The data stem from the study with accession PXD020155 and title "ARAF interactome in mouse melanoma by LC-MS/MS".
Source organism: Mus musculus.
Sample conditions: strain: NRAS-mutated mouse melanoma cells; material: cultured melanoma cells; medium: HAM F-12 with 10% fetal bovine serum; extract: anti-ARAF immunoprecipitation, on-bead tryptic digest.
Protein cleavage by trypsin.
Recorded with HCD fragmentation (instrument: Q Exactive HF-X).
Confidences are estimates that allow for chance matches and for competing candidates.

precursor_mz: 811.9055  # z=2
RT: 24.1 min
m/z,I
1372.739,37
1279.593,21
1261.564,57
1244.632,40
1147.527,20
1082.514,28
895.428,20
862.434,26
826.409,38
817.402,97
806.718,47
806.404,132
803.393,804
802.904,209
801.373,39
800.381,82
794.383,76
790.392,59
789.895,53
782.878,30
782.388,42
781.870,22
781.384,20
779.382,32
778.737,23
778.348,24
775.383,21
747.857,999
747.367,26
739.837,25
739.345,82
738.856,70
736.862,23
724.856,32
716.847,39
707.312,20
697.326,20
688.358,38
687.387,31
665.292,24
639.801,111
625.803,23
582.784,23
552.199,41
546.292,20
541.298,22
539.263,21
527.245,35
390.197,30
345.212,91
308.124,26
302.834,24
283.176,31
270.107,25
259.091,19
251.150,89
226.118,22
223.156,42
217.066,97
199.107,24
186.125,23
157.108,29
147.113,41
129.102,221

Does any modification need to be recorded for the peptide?
None.

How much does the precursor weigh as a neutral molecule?
1621.796 Da, calculated as (m/z − 1.00728) × 2.

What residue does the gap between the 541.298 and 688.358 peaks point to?
It works out to 147.060, which fits phenylalanine (F) (residue mass 147.068).

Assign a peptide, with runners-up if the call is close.
RGGNRFEPYSNPTK (99%)

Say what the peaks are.
ion	m/z
y1	147.113
y3	345.212
y5	546.292
y7	806.404
y9	1082.514
b5	541.298
b6	688.358
b7	817.402
b9++	539.263
b10++	582.784
b11++	639.801
b13++	738.856
y1-H2O	129.102
y13-H2O++	724.856
b7-NH3	800.381
b10-NH3	1147.527
b11-NH3	1261.564
parent-H2O++	802.904
parent-NH3++	803.393
PT internal	199.107